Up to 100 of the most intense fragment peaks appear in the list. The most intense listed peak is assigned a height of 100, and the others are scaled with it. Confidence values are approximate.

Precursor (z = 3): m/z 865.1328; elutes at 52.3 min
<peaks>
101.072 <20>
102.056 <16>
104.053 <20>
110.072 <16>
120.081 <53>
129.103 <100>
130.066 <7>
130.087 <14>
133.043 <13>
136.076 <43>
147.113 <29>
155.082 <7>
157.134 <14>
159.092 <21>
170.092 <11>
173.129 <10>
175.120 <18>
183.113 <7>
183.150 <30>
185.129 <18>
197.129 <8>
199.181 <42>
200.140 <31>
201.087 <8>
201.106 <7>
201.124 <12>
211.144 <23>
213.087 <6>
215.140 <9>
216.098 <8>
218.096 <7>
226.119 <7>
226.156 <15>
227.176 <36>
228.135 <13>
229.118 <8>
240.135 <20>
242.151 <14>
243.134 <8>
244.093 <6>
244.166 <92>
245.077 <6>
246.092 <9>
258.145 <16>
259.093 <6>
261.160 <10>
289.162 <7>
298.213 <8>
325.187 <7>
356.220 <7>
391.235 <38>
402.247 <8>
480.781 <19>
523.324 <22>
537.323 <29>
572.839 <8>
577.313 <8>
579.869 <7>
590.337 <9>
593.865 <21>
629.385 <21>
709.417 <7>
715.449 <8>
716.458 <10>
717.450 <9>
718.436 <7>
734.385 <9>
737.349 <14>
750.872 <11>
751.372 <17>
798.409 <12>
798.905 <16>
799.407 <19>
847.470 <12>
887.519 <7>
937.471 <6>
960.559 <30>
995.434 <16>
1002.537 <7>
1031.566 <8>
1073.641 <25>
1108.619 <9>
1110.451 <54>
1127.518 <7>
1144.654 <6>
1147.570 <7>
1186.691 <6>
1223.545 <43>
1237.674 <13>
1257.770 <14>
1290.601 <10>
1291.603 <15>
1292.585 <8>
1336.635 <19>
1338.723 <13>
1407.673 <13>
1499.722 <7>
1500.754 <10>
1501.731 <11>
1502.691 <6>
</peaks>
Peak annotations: 102.056 [immonium E], 120.081 [immonium F], 129.103 [y1-H2O], 130.087 [y1-NH3], 133.043 [immonium C(cam)], 147.113 [y1], 155.082 [GP internal], 157.134 [LA-CO internal], 159.092 [immonium W], 185.129 [LA internal], 199.181 [a2], 201.124 [LD-CO internal], 215.140 [IE-CO internal], 226.119 [PAG internal], 226.156 [y2-H2O], 227.176 [b2], 229.118 [LD internal], 240.135 [EK-H2O internal], 243.134 [IE internal], 244.166 [y2], 245.077 [DE internal], 258.145 [EK internal], 259.093 [EE internal], 289.162 [y4^2+], 298.213 [ILA internal], 356.220 [b3], 391.235 [y3], 480.781 [b10^2+], 537.323 [b11^2+], 577.313 [y4], 593.865 [b12^2+], 629.385 [b13^2+], 709.417 [b7], 737.349 [y5], 960.559 [b10], 995.434 [y7], 1073.641 [b11], 1110.451 [y8], 1223.545 [y9], 1257.770 [b13], 1336.635 [y10], 1407.673 [y11]
Proposed sequence: LIEKPAGPPGILALLDEEC[Carbamidomethyl]WFPK
Estimated probability: 0.99
Modifications: carbamidomethylation on C19; Molecular formula: C122H189N27O33S; Error: +4.0 ppm; Intensity explained: 59%; Backbone bonds with an ion: 15 of 22; From protein: Myosin-9 (MYH9, P35579); Organism: Homo sapiens; Observed mass: 2592.377 Da; Order taken from the database: K4-G7, P8-G10

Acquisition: Sample origin: Homo sapiens. Conditions of this sample: strain: HUVEC; material: endothelial cell lysate immunoprecipitate; treatment: untreated; time: 0 min; method: nanoLC-MS/MS Q Exactive, label-free DDA. For these spectra the fragmentation method was HCD.